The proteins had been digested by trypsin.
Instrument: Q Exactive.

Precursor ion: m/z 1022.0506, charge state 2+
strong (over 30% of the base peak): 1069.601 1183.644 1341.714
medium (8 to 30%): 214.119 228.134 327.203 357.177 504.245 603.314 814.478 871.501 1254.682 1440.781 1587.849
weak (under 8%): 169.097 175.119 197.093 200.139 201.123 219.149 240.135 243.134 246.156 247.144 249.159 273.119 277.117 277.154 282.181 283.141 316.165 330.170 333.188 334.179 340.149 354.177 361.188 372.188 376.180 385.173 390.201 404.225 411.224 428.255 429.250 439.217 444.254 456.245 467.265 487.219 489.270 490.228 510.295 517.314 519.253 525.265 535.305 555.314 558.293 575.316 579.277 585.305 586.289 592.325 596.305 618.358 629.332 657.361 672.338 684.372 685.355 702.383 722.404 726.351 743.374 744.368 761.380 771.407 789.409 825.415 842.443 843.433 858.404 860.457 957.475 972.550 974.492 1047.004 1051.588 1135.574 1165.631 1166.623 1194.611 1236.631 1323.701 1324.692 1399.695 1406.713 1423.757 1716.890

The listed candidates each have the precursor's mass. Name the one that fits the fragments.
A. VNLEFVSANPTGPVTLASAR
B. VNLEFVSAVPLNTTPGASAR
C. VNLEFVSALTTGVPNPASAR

Choice A, VNLEFVSANPTGPVTLASAR. Ion types: b and y; matched: 26 for A, 19 for B and 18 for C.

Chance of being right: 99%
Assigned peaks:
175.119 y(1)
246.156 y(2)
333.188 y(3)
404.225 y(4)
517.314 y(5)
618.358 y(6)
814.478 y(8)
871.501 y(9)
972.550 y(10)
1069.601 y(11)
535.305 y(11)(2+)
1183.644 y(12)
592.325 y(12)(2+)
1254.682 y(13)
1341.714 y(14)
1440.781 y(15)
1587.849 y(16)
1716.890 y(17)
214.119 b(2)
327.203 b(3)
456.245 b(4)
603.314 b(5)
702.383 b(6)
789.409 b(7)
860.457 b(8)
974.492 b(9)
316.165 y(3)-NH3
1051.588 y(11)-H2O
1165.631 y(12)-H2O
1166.623 y(12)-NH3
1323.701 y(14)-H2O
1324.692 y(14)-NH3
1423.757 y(15)-NH3
197.093 b(2)-NH3
439.217 b(4)-NH3
585.305 b(5)-H2O
586.289 b(5)-NH3
684.372 b(6)-H2O
685.355 b(6)-NH3
771.407 b(7)-H2O
842.443 b(8)-H2O
843.433 b(8)-NH3
957.475 b(9)-NH3
575.316 a(5)
200.139 internal NL-CO
201.123 internal VT
219.149 internal FV-CO
228.134 internal NL
243.134 internal LE
247.144 internal FV
273.119 internal SAN
277.117 internal EF
283.141 internal ANP
334.179 internal FVS
357.177 internal NLE
372.188 internal VSAN
390.201 internal LEF
489.270 internal LEFV
504.245 internal NLEF